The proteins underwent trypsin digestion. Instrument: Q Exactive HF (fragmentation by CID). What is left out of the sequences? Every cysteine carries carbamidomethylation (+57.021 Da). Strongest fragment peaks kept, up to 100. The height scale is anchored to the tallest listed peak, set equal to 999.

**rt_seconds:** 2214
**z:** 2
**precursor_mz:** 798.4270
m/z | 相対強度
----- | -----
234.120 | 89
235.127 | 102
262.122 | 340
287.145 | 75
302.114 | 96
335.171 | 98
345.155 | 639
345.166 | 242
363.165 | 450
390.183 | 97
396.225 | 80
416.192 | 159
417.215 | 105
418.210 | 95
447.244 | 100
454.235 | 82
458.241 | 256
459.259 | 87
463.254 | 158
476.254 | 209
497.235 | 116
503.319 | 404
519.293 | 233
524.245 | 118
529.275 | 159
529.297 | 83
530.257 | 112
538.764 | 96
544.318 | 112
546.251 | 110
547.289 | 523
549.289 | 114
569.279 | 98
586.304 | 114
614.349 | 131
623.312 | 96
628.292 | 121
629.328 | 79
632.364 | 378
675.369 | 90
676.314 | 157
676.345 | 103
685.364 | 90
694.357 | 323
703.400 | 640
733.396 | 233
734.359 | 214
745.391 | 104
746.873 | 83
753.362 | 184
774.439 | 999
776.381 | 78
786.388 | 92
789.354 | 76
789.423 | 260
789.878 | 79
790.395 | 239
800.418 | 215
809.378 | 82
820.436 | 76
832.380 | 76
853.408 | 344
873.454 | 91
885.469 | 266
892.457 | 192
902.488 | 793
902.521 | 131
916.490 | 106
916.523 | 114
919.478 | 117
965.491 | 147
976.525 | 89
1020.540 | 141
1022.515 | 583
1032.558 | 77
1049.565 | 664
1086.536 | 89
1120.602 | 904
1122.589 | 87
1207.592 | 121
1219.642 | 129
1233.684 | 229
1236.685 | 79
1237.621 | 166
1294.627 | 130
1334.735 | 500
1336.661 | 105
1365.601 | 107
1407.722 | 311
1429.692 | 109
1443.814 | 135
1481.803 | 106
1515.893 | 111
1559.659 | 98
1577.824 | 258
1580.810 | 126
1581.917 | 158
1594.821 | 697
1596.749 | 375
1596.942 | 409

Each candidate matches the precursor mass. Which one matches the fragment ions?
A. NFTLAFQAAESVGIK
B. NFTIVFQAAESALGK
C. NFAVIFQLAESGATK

Final answer: A, NFTLAFQAAESVGIK.

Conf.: confident
Ion assignments:
mz,ion
262.12,b2
335.17,a3
345.16,b3-H2O
363.17,b3
418.21,int AFQA
458.24,b4-H2O
476.25,b4
503.32,y5
519.29,a5
529.28,b5-H2O
530.26,b5-NH3
547.29,b5
614.35,y6-H2O
632.36,y6
676.35,b6-H2O
694.36,b6
703.40,y7
774.44,y8
789.42,parent-H2O^2
885.47,y9-NH3
902.49,y9
1049.57,y10
1120.60,y11
1233.68,y12
1334.74,y13
1336.66,b13
1481.80,y14